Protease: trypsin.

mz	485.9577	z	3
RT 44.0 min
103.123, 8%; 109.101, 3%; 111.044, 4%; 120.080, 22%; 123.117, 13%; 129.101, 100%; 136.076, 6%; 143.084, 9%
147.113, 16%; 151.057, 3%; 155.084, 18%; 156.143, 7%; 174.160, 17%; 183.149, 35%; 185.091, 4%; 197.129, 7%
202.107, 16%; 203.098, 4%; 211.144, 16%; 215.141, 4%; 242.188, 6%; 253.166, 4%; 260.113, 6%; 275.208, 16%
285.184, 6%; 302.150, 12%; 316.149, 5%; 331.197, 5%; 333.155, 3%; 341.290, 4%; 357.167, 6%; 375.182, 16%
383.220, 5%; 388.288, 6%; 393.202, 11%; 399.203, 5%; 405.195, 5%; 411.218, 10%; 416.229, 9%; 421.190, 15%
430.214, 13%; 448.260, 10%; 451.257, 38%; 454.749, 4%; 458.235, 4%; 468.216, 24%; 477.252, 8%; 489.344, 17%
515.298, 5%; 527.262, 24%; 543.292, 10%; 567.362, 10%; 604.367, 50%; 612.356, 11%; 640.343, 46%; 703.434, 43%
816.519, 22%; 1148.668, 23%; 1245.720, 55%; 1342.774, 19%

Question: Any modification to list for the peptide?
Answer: No.

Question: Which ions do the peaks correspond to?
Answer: 120.08 Imm-F | 129.10 y1-H2O+ | 147.11 y1+ | 183.15 a2+ | 197.13 int(TL-H2O) | 211.14 b2+ | 215.14 int(TL) | 242.19 int(LK) | 275.21 y2+ | 302.15 int(PGF) | 316.15 int(VDT) | 333.16 int(GFQ) | 388.29 y3+ | 399.20 int(PPGF) | 448.26 y12+++ | 489.34 y4+ | 527.26 int(PPGFQ) | 543.29 int(PGFQI) | 604.37 y5+ | 640.34 b6+ | 703.43 y6+ | 816.52 y7+ | 1148.67 y10+ | 1245.72 y11+ | 1342.77 y12+

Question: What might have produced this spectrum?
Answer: LPPGFQIVDTLKK
Posterior probability: 0.99